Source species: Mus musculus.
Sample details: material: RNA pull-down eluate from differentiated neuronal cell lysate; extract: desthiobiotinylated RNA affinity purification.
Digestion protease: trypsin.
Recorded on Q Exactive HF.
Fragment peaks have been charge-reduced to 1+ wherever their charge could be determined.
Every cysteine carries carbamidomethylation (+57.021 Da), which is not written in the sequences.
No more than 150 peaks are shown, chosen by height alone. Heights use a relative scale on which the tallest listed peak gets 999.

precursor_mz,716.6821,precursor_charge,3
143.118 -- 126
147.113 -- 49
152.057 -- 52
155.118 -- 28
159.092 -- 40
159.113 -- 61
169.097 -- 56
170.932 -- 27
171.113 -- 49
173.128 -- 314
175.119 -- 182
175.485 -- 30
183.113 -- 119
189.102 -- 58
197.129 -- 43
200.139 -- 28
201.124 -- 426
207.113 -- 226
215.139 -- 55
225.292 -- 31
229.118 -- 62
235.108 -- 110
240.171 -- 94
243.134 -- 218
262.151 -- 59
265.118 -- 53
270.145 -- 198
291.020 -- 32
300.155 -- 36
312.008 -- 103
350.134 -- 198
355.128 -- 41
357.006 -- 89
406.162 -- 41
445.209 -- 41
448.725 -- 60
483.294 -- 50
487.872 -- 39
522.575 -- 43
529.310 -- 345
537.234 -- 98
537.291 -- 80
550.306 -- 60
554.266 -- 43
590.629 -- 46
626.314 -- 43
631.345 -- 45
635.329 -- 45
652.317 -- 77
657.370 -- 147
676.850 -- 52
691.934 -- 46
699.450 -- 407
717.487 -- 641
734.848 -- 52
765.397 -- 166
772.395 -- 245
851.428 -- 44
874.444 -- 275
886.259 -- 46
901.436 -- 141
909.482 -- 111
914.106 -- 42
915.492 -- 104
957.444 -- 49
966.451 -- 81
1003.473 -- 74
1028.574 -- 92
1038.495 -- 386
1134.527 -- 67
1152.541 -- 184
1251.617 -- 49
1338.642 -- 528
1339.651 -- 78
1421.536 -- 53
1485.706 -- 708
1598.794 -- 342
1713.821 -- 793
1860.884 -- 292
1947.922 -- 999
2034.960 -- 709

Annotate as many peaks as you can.
- y1 +R, 175.119
- y2 +S, 262.151
- y5 +PAV, 529.310
- y6 +Q, 657.370
- y7 +D, 772.395
- y8 +E, 901.436
- y9 +H, 1038.495
- y10 +N, 1152.541
- y11 +V, 1251.617
- y11^2, 626.314
- y12 +S, 1338.642
- y13 +F, 1485.706
- y14 +L, 1598.794
- y15 +D, 1713.821
- y16 +F, 1860.884
- y17 +S, 1947.922
- y18 +S, 2034.960
- b2 +LS, 201.124
- y10-H2O, 1134.527
- y13-NH3^2, 734.848
- b2-H2O, 183.113
- b3-H2O, 270.145
- a2, 173.128
- internal AV-CO, 143.118
- internal PA, 169.097
- internal AV, 171.113
- internal SF-CO, 207.113
- internal DL, 229.118
- internal SF, 235.108
- internal SFD, 350.134
- y12 iso1, 1339.651

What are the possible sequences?
LSSFDLFSVNHEDQPAVSR
Confidence: 99%

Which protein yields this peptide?
Meiosis regulator and mRNA stability factor 1 (Marf1, Q8BJ34), residues 1555 to 1573.

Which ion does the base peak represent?
The ion y17 gives the peak at m/z 1947.922; it corresponds to the last 17 residues (SFDLFSVNHEDQPAVSR), charge 1+.